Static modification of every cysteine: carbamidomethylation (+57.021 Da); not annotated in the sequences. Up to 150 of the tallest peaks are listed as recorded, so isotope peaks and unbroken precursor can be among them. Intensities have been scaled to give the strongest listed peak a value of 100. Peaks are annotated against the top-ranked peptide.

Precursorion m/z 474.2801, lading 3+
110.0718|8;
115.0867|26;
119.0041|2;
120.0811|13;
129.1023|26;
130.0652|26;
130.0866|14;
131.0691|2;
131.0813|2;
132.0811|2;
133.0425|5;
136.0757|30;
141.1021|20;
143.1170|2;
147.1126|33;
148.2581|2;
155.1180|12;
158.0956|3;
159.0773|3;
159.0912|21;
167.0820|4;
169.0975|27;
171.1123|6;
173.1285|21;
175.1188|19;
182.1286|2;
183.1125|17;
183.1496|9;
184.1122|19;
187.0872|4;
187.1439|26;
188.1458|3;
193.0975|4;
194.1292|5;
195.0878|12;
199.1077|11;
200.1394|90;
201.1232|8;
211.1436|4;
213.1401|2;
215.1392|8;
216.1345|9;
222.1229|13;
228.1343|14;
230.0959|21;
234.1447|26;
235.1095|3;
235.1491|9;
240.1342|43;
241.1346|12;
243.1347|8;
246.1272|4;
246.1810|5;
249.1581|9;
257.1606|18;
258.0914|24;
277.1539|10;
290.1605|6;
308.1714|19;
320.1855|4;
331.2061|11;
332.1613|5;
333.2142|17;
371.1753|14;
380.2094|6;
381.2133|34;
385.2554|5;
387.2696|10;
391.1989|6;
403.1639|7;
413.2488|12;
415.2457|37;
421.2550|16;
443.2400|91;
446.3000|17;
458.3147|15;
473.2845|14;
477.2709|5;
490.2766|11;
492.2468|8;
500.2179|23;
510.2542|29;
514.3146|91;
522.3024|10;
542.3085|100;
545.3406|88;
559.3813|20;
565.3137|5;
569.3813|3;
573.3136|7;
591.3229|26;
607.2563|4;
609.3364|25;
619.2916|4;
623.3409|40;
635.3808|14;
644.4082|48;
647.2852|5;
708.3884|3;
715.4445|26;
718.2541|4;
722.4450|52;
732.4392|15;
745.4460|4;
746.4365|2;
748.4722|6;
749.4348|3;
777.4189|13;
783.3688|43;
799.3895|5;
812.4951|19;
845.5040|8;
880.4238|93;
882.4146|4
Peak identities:
175.1188 → y1 +R
387.2696 → y3 +VI
545.3406 → y5 +SA
644.4082 → y6 +V
715.4445 → y7 +A
812.4951 → y8 +P
195.0878 → b2 +HG
308.1714 → b3 +L
421.2550 → b4 +L
609.3364 → b6 +ST
777.4189 → b8 +PA
290.1605 → b3-H2O
490.2766 → b5-H2O
591.3229 → b6-H2O
380.2094 → b8-H2O²⁺
749.4348 → a8
110.0718 → imm. H
Candidate peptides:
#1 HGLLSTPAVSAVIR: confident
Chemical formula: C63H109N19O18; Mass error: -0.9 ppm; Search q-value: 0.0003; From protein: phosphoglucomutase (alpha-D-glucose-1,6-bisphosphate-dependent) (LOC100838190, A0A0Q3JDL9); Taxon: Brachypodium distachyon; Residues whose order the peaks leave open: H1-G2, S5-T6, S10-A11, V12-I13

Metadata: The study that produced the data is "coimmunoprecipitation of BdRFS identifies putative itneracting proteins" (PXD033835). The origin of the sample is Brachypodium distachyon. Recorded for this sample: material: leaf; health: healthy; extract: co-immunoprecipitation eluate, in-gel trypsin digest. Cleaved with trypsin. Measured on Q Exactive HF. These are deconvoluted peaks, so an ion of higher charge, the precursor included, can appear at its 1+ m/z.